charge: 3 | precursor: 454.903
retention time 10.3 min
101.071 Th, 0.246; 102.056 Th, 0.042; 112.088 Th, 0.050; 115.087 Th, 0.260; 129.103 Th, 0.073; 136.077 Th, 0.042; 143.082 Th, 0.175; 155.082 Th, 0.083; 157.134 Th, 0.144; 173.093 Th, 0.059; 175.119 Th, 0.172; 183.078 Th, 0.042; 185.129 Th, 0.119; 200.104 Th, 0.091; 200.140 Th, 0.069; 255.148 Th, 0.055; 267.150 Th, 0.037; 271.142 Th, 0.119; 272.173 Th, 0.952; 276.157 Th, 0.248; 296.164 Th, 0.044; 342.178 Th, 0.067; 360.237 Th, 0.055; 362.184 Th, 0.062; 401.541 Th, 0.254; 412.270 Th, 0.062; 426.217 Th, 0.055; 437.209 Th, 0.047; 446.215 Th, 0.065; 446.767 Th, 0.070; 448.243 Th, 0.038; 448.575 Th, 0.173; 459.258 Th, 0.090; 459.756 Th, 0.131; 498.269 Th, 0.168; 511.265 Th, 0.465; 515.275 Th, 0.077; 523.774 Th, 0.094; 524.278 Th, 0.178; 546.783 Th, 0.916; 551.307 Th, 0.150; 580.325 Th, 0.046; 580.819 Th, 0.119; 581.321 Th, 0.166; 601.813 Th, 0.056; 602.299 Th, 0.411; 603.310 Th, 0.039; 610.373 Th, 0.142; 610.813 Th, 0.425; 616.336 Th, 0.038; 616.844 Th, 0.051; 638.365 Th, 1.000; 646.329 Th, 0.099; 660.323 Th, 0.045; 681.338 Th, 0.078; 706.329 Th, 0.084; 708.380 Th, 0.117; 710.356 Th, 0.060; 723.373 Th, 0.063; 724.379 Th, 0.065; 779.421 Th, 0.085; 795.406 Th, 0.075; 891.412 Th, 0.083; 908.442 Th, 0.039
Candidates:
  AAQAIGQGDYGRR (confidence 0.99)
Modified residues: none
Chemical formula: C56H91N21O19
Share of listed intensity explained: 47%
Source protein: histidine kinase (DVU_0013, Q72G47)
Protein positions: 208-220
Annotated peaks: 101.071: imm Q | 112.088: imm R-NH3 | 115.087: a2 | 136.077: imm Y | 143.082: b2 | 157.134: AI-CO internal | 175.119: y1 | 185.129: AI internal | 200.104: AQ internal | 271.142: b3 | 276.157: y4^2 | 342.178: b4 | 362.184: y6^2 | 511.265: y9^2 | 546.783: y10^2 | 551.307: y4 | 601.813: y11-H2O^2 | 602.299: y11-NH3^2 | 610.813: y11^2 | 646.329: y12^2 | 706.329: y6-NH3 | 891.412: y8-NH3 | 908.442: y8

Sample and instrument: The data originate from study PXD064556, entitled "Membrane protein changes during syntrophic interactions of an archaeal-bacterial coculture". Species listed for the study: Nitratidesulfovibrio vulgaris str. Hildenborough and Methanococcus maripaludis S2. Conditions of this sample: material: whole cells; medium: CCMA medium, anaerobic, 37 °C; time: stationary phase. Protease used: trypsin. Instrument = Orbitrap Exploris 480; fragmentation = HCD.